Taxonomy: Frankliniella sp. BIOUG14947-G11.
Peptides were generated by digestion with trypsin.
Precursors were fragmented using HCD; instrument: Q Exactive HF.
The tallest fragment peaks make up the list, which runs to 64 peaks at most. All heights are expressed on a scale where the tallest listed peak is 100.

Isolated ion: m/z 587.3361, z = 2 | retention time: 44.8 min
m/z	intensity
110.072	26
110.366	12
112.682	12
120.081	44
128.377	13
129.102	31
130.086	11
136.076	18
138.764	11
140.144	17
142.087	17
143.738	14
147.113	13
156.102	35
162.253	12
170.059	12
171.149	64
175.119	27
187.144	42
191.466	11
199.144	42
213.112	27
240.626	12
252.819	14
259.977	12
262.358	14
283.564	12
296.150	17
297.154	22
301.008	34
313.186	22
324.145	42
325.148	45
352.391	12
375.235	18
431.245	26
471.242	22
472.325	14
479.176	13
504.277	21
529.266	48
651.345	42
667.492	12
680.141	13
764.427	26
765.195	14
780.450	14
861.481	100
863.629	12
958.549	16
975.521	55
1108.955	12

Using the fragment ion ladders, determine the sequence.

The neutral mass calculated from the precursor m/z 587.3361 and charge 2+ is 1172.658 Da.

y series from the C-terminal end, starting value H2O + H+ (19.018):
y1 175.119: +156.101 = R
y? 375.235: +200.116 = a gap (could be L/I + S, or T + V, in either order)
y? 504.277: +129.042 = E
y? 651.345: +147.068 = F
y? 764.427: +113.082 = L/I
y? 861.481: +97.054 = P
y? 975.521: +114.040 = N
MH+ - last y ion: 198.14 = a mass that would fit V + V

Series: b; read from: N-terminus; start: a proton (1.007):
b2 199.144: +198.137 = a mass that would fit V + V
b3 313.186: +114.042 = N

Reading, N- to C-terminus: [198.137]NPLFE[200.116]R (unresolved stretches are given as masses). L stands for leucine or isoleucine, which have the same mass.

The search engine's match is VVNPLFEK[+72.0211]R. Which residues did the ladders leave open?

VV weighs 198.137, for the gap of 198.137.
K[+72.0211] weighs 200.116, for the gap of 200.116.
Total: 1172.655 Da calculated, 1172.658 Da from the precursor.

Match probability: 0.90
Marked peaks: imm F (120.081) | a2 (171.149) | y1 (175.119) | b2 (199.144) | b3 (313.186) | y2 (375.235) | y6^2+ (431.245) | y3 (504.277) | y4 (651.345) | y5 (764.427) | y6 (861.481) | y7 (975.521)